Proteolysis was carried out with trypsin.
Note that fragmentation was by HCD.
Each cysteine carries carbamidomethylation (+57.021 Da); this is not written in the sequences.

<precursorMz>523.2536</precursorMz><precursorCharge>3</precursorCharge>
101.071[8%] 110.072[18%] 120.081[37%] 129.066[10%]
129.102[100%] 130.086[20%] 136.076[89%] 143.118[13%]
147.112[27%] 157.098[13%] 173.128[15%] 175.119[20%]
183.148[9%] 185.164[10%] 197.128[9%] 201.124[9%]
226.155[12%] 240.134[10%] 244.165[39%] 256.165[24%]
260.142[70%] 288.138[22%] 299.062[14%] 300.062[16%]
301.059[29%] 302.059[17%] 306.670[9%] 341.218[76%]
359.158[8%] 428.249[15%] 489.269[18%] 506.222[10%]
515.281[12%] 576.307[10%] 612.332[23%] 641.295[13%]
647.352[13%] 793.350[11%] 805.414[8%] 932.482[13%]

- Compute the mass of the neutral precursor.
  1566.739 Da, calculated as (m/z − 1.00728) × 3.

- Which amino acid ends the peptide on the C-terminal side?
  K, lysine.

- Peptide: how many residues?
  Its length is 13 residues.

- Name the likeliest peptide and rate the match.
  [+43.0058]-MLFKDDYPSSPPK
How sure: confident, 99%

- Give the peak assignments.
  [(120.08, "imm. F"), (129.10, "y1-H2O"), (130.09, "y1-NH3"), (136.08, "imm. Y"), (147.11, "y1"), (226.16, "y2-H2O"), (244.17, "y2"), (260.14, "a2"), (288.14, "b2"), (306.67, "y6++"), (341.22, "y3"), (428.25, "y4"), (506.22, "internal FKDD"), (515.28, "y5"), (612.33, "y6"), (793.35, "b6")]

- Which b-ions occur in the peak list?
  b2 and b6.

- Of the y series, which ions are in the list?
  y1, y2, y3, y4, y5 and y6.